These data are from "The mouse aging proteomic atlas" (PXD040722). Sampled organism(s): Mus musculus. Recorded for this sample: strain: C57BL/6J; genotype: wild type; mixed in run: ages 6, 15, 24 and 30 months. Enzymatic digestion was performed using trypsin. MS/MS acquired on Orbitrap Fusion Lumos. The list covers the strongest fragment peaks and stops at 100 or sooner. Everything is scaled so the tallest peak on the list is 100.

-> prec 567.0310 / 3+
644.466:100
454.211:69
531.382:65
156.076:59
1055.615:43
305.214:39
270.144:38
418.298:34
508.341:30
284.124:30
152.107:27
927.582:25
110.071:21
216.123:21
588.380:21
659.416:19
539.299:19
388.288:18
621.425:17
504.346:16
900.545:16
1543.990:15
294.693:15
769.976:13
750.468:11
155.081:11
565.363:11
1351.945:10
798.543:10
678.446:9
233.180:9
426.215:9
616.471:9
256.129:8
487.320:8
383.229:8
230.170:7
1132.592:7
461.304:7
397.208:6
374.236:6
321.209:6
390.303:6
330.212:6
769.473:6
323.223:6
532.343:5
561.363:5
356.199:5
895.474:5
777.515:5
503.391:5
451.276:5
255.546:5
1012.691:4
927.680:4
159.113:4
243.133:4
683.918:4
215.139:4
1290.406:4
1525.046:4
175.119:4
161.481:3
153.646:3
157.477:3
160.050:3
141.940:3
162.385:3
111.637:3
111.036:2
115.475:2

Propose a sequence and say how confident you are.
[TMTpro]-LLLPGELAK[TMTpro]H (0.99)

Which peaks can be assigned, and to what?
y1+ 156.076 | y2+ 588.380 | y2++ 294.693 | y3+ 659.416 | y3++ 330.212 | y5++ 451.276 | y7+ 1055.615 | b1+ 418.298 | b2+ 531.382 | b3+ 644.466 | b5+ 798.543 | b6+ 927.582 | a1+ 390.303 | a2+ 503.391 | a3+ 616.471 | int. PG 155.081 | int. EL-CO 215.139 | int. EL 243.133 | int. PGE 284.124 | int. LPGE 397.208 | int. AK[TMTpro] 504.346 | int. PGELAK[TMTpro] 900.545 | H immonium 110.071 | intact tag 305.214

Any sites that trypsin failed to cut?
1 in total, after K9.

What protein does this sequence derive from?
H2B.U histone 2 (H2bu2, Q9D2U9), residues 101 to 110; number of other genes with the same peptide: 14.

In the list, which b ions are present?
b1, b2, b3, b5 and b6.

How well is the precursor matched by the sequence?
The calculated value is m/z 567.0303, and the resulting error is +1.3 ppm.